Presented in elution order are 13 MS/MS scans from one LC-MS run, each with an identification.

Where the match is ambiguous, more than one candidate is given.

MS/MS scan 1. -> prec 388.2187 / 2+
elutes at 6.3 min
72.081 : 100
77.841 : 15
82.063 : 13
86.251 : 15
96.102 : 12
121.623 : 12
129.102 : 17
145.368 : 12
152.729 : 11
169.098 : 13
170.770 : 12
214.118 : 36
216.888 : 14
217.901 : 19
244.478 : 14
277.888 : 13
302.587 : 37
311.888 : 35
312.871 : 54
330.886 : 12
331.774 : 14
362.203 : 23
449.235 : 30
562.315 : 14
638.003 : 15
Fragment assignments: y3+ +SQK = 362.203 | y4+ +S = 449.235 | y5+ +I = 562.315 | b2+ +VN = 214.118 | y1-H2O+ = 129.102 | V immonium = 72.081
Proposed peptides:
* VNISSQK: strong
Modifications: none
Calculated monoisotopic mass: 774.4236 Da
Intensity explained: 39%
Protein's organism: Aspergillus brasiliensis
Measured neutral mass: 774.423 Da
Order taken from the database: V1-N2, S5-K7

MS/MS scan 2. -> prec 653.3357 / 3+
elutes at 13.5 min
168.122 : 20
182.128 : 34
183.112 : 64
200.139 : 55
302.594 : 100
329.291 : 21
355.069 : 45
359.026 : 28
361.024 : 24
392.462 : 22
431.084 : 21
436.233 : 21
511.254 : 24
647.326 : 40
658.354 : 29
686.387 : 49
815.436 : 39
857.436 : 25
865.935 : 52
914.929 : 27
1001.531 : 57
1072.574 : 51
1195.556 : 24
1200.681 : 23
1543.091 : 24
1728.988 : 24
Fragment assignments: y6+ = 686.387 | y7+ +E = 815.436 | y9+ +SV = 1001.531 | y10+ +A = 1072.574 | y11+ +K = 1200.681 | y16++ = 865.935 | y16-NH3++ = 857.436 | b5-H2O+ = 511.254 | a2+ = 200.139 | precursor-H2O+++ = 647.326
Proposed peptides:
* QVSVDDNKASVENTARPK: strong
Modifications: none
Calculated monoisotopic mass: 1956.9865 Da
Intensity explained: 44%
Protein's organism: Aspergillus brasiliensis
Measured neutral mass: 1956.985 Da
Order taken from the database: Q1-V2, S3-N7, S10-V11, N13-K18

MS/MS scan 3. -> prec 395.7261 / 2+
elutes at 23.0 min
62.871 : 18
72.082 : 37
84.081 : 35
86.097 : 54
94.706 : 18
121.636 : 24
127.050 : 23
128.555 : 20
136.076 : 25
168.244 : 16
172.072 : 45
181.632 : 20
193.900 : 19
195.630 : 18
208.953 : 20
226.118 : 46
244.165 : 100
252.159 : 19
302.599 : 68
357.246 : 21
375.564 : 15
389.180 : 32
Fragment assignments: y2+ +PK = 244.165 | y3+ +L = 357.246 | b2+ +GN = 172.072 | V immonium = 72.082 | K-NH3 immonium = 84.081 | L/I immonium = 86.097 | Y immonium = 136.076
Proposed peptides:
* GNVYLPK: strong
Modifications: none
Calculated monoisotopic mass: 789.4385 Da
Intensity explained: 46%
Protein's organism: Aspergillus brasiliensis
Measured neutral mass: 789.438 Da
Order taken from the database: G1-N2, V3-Y4, P6-K7

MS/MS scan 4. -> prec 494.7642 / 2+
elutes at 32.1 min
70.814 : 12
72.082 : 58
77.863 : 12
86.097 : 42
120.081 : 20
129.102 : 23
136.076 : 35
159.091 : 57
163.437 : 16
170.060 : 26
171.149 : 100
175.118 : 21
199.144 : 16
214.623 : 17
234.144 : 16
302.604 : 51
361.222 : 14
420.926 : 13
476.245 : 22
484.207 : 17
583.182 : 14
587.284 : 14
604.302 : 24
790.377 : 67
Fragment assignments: y1+ +R = 175.118 | y3+ +SV = 361.222 | y4+ +D = 476.245 | y5+ +Q = 604.302 | y6+ +W = 790.377 | b2+ +VV = 199.144 | y5-NH3+ = 587.284 | a2+ = 171.149 | V immonium = 72.082 | W immonium = 159.091
Proposed peptides:
* VVWQDSVR: very strong
Modifications: none
Calculated monoisotopic mass: 987.5138 Da
Intensity explained: 56%
Protein's organism: Aspergillus brasiliensis
Measured neutral mass: 987.514 Da
Order taken from the database: S6-V7

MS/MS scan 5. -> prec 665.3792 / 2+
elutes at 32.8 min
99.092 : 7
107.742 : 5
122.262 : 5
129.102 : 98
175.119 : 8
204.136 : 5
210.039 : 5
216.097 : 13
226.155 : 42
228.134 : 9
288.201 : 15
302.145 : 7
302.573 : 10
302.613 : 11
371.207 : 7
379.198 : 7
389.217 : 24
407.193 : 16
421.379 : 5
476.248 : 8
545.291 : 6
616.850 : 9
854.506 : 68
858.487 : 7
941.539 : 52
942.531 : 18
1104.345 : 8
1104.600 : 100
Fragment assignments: y1+ +R = 175.119 | y2+ +L = 288.201 | y7+ = 854.506 | y8+ +S = 941.539 | y9+ +Y = 1104.600 | y10++ +K = 616.850 | b2+ +PK = 226.155 | b3+ +Y = 389.217 | b4+ +S = 476.248 | b3-H2O+ = 371.207 | int(VQ) = 228.134 | int(KYS) = 379.198
Proposed peptides:
* PKYSPIVQELR: very strong
Modifications: none
Calculated monoisotopic mass: 1328.7452 Da
Intensity explained: 61%
Protein's organism: Aspergillus brasiliensis
Measured neutral mass: 1328.744 Da
Order taken from the database: P5-E9

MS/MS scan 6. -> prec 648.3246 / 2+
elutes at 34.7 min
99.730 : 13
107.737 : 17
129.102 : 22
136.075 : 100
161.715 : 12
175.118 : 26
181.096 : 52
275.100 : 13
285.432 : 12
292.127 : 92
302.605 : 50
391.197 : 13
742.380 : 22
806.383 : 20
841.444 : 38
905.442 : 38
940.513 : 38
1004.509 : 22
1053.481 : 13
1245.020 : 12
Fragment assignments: y1+ +R = 175.118 | y6+ = 806.383 | y7+ +V = 905.442 | y8+ +V = 1004.509 | b2+ +YQ = 292.127 | b3+ +V = 391.197 | y6-CH4SO+ = 742.380 | y7-CH4SO+ = 841.444 | y8-CH4SO+ = 940.513 | b2-NH3+ = 275.100 | Y immonium = 136.075
Proposed peptides:
* YQVVQM(ox)LQDR: strong
Modifications: oxidation on M6
Calculated monoisotopic mass: 1294.6340 Da
Intensity explained: 67%
Protein's organism: Aspergillus brasiliensis
Measured neutral mass: 1294.635 Da
Order taken from the database: Y1-Q2, Q5-D9

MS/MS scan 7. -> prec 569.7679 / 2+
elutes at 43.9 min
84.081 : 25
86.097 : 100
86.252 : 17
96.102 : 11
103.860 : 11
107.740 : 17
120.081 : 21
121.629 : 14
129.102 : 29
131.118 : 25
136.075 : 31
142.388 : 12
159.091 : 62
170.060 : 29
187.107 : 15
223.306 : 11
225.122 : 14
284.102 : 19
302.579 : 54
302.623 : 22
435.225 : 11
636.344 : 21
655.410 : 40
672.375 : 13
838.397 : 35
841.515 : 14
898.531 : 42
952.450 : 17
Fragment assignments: y5+ = 636.344 | y7+ +SD = 838.397 | y8+ +N = 952.450 | b2-NH3+ = 284.102 | L/I immonium = 86.097 | F immonium = 120.081 | W immonium = 159.091
Proposed peptides:
* WNSDFNSLR: strong
Modifications: none
Calculated monoisotopic mass: 1137.5203 Da
Intensity explained: 38%
Protein's organism: Aspergillus brasiliensis
Measured neutral mass: 1137.521 Da
Order taken from the database: S3-D4, F5-R9

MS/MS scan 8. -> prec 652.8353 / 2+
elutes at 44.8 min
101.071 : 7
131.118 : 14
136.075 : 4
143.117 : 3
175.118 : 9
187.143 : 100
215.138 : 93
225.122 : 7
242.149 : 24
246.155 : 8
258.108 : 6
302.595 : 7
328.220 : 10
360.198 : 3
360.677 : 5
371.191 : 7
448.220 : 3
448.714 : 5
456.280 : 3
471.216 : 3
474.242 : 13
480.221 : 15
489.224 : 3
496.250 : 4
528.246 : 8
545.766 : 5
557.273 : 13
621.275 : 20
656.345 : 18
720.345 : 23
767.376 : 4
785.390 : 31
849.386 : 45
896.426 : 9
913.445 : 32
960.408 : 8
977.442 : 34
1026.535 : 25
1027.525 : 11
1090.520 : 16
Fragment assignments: y1+ +R = 175.118 | y2+ +A = 246.155 | y3+ +N = 360.198 | y4+ +N = 474.242 | y5+ +M(ox) = 621.275 | y6+ +V = 720.345 | y6++ = 360.677 | y7+ +E = 849.386 | y8+ +Q = 977.442 | y8++ = 489.224 | y9+ +L = 1090.520 | y9++ = 545.766 | b2+ +TL = 215.138 | b3+ +L = 328.220 | b4+ +Q = 456.280 | y5-CH4SO+ = 557.273 | y6-CH4SO+ = 656.345 | y7-CH4SO+ = 785.390 | y8-CH4SO+ = 913.445 | y8-NH3+ = 960.408 | y8-H2O++ = 480.221 | y9-CH4SO+ = 1026.535 | a2+ = 187.143 | int(LQ) = 242.149 | int(QE) = 258.108 | int(LQE) = 371.191 | Q immonium = 101.071
Proposed peptides:
* TLLQEVM(ox)NNAR: very strong
Modifications: oxidation on M7
Calculated monoisotopic mass: 1303.6554 Da
Intensity explained: 88%
Protein's organism: Aspergillus brasiliensis
Measured neutral mass: 1303.656 Da
Order taken from the database: T1-L2

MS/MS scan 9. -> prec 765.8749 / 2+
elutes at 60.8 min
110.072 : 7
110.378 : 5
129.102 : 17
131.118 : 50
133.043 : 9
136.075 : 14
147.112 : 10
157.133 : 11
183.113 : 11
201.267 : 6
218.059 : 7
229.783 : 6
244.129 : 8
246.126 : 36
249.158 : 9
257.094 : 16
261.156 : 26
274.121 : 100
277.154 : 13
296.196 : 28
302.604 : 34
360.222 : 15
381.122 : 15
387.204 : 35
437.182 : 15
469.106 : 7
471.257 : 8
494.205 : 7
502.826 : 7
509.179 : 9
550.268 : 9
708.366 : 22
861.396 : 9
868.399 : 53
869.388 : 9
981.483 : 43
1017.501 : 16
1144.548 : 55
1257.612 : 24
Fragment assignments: y1+ +K = 147.112 | y2+ +N = 261.156 | y3+ +V = 360.222 | y6+ +GYQ = 708.366 | y7+ +C(cam) = 868.399 | y8+ +L = 981.483 | y9+ +Y = 1144.548 | y10+ +L = 1257.612 | b2+ +LC(cam) = 274.121 | b3+ +L = 387.204 | b4+ +Y = 550.268 | y1-H2O+ = 129.102 | y2-NH3+ = 244.129 | y4-NH3+ = 471.257 | a2+ = 246.126 | int(C(cam)G) = 218.059 | int(LY-CO) = 249.158 | int(LY) = 277.154 | int(C(cam)GY) = 381.122 | int(C(cam)LY) = 437.182 | int(YLC(cam)G) = 494.205 | int(C(cam)GYQ) = 509.179 | C(cam) immonium = 133.043 | Y immonium = 136.075
Proposed peptides:
* LC(cam)LYLC(cam)GYQVNK: very strong
Modifications: carbamidomethylation on C2 and carbamidomethylation on C6
Calculated monoisotopic mass: 1529.7371 Da
Intensity explained: 71%
Protein's organism: Aspergillus brasiliensis
Measured neutral mass: 1529.735 Da
Order taken from the database: L1-C2, G7-Q9

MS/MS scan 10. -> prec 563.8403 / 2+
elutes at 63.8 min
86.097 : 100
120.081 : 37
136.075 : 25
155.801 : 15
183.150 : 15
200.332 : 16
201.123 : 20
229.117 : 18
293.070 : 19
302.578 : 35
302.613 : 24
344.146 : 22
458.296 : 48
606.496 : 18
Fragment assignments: y4+ = 458.296 | b2+ +LD = 229.117 | b3+ +D = 344.146 | a2+ = 201.123 | L/I immonium = 86.097
Proposed peptides:
* LDDVLLPITK: strong
Modifications: none
Calculated monoisotopic mass: 1125.6645 Da
Intensity explained: 51%
Protein's organism: Aspergillus brasiliensis
Measured neutral mass: 1125.666 Da
Order taken from the database: L1-D2, V4-L6, P7-K10

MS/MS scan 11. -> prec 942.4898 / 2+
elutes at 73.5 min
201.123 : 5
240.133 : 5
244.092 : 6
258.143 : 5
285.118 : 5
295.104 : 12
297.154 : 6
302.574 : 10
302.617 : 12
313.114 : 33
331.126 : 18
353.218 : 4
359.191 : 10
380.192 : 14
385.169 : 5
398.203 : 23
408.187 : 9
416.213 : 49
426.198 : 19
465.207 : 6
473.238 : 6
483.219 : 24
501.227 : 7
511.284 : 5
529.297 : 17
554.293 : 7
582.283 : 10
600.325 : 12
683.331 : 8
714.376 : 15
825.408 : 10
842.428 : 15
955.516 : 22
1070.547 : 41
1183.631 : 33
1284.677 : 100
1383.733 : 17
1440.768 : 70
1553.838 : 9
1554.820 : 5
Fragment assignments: y3+ +PDK = 359.191 | y4+ +G = 416.213 | y5+ +L = 529.297 | y6+ +A = 600.325 | y7+ +N = 714.376 | y8+ +Q = 842.428 | y9+ +I = 955.516 | y10+ +D = 1070.547 | y11+ +L = 1183.631 | y12+ +T = 1284.677 | y13+ +V = 1383.733 | y14+ +G = 1440.768 | y15+ +I = 1553.838 | b3+ +EGG = 244.092 | b4+ +S = 331.126 | b6+ +IG = 501.227 | y4-H2O+ = 398.203 | y5-H2O+ = 511.284 | y8-NH3+ = 825.408 | b4-H2O+ = 313.114 | b5-H2O+ = 426.198 | b6-H2O+ = 483.219 | b7-H2O+ = 582.283 | b8-H2O+ = 683.331 | int(SI) = 201.123 | int(GSI-H2O) = 240.133 | int(GSI) = 258.143
Proposed peptides:
* EGGSIGVTLDIQNALGPDK: very strong
Modifications: none
Calculated monoisotopic mass: 1882.9636 Da
Intensity explained: 85%
Protein's organism: Aspergillus brasiliensis
Measured neutral mass: 1882.965 Da
Order taken from the database: E1-G3, P17-K19

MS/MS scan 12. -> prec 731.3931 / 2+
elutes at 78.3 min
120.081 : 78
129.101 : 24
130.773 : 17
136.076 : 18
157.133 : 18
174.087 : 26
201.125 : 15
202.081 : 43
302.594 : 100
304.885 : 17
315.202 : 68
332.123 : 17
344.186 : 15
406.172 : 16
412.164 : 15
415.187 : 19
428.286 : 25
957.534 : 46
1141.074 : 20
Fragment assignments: y3+ +PAK = 315.202 | y4+ +L = 428.286 | y8+ = 957.534 | b2+ +NS = 202.081 | b4+ +FG = 406.172 | y1-H2O+ = 129.101 | y2-NH3+ = 201.125 | b3-NH3+ = 332.123 | a2+ = 174.087 | F immonium = 120.081
Proposed peptides:
* NSFGVWEITLPAK: strong
Modifications: none
Calculated monoisotopic mass: 1460.7664 Da
Intensity explained: 60%
Protein's organism: Aspergillus brasiliensis
Measured neutral mass: 1460.772 Da
Order taken from the database: N1-S2, F3-G4, W6-T9, P11-K13

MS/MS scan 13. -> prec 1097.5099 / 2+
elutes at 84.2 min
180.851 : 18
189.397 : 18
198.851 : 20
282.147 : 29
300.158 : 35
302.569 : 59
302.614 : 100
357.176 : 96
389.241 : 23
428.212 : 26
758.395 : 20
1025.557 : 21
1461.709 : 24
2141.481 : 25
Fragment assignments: y3+ +ELK = 389.241 | y8+ = 1025.557 | y11+ +EFC(cam) = 1461.709 | b3+ +(ac)-GSI = 300.158 | b4+ +G = 357.176 | b5+ +A = 428.212 | b3-H2O+ = 282.147
Proposed peptides:
* (ac)-GSIGAASM(ox)EFC(cam)FDVFKELK: strong
Modifications: acetylation on the N-terminus, oxidation on M8 and carbamidomethylation on C11
Calculated monoisotopic mass: 2193.0122 Da
Intensity explained: 49%
Protein's organism: Gallus gallus
Measured neutral mass: 2193.005 Da
Order taken from the database: G1-I3, A6-M8, E9-C11, F12-K16, E17-K19

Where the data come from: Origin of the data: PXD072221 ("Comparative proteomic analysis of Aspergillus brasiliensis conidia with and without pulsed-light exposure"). The sample was taken from Aspergillus brasiliensis CBS 101740. Shotgun proteomics compared Aspergillus brasiliensis conidia exposed to a high-fluence pulsed-light treatment (xenon lamp) with untreated conidia, to assess molecular alterations such as oxidative damage. Four biological replicates per condition, label-free. Recorded for this sample: strain: CBS 101740; material: conidia; treatment: untreated control; dose: 0 J/cm2. Proteins were proteolysed with trypsin. Run on Q Exactive HF.